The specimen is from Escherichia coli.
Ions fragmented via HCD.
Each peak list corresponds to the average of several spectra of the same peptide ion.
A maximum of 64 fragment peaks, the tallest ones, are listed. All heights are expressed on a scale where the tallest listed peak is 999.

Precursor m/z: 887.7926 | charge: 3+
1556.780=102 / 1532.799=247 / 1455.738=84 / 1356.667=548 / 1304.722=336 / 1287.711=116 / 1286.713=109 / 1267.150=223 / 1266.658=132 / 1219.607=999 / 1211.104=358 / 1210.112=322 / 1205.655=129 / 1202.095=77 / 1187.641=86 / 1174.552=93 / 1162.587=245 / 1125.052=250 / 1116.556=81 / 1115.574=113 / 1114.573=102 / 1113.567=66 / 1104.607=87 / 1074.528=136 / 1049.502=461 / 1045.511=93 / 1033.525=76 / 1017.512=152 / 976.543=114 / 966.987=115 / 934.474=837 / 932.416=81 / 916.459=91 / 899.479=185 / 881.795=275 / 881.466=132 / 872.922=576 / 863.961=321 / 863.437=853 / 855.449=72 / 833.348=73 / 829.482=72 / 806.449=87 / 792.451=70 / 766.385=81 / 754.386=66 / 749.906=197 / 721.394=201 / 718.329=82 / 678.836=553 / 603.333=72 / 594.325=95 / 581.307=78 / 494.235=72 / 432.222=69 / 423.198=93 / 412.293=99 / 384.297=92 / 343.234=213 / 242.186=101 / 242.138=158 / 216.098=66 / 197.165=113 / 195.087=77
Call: KLGLTN[+0.9840]TTFQTVHGLDAPGQFSTAR
P(correct): 99%
PTMs: deamidation on N6
Monoisotopic mass: 2660.3558 Da
Share of listed intensity explained: 52%
Protein: D-alanyl-D-alanine carboxypeptidase DacC (dacC, P08506)
Taxon: Escherichia coli
Explained peaks: 195.087 int(HG) | 242.186 b2 | 384.297 a4 | 412.293 b4 | 423.198 int(HGLD) | 432.222 y8 2+ | 581.307 y5 | 678.836 y13 2+ | 766.385 y7 | 855.449 b16-H2O 2+ | 863.437 y8 | 881.795 parent-H2O 3+ | 916.459 y17 2+ | 934.474 y9 | 966.987 y18 2+ | 1017.512 y19 2+ | 1049.502 y10 | 1114.573 b21 2+ | 1162.587 y11 | 1202.095 y23-NH3 2+ | 1219.607 y12 | 1267.150 y24 2+ | 1356.667 y13 | 1455.738 y14 | 1556.780 y15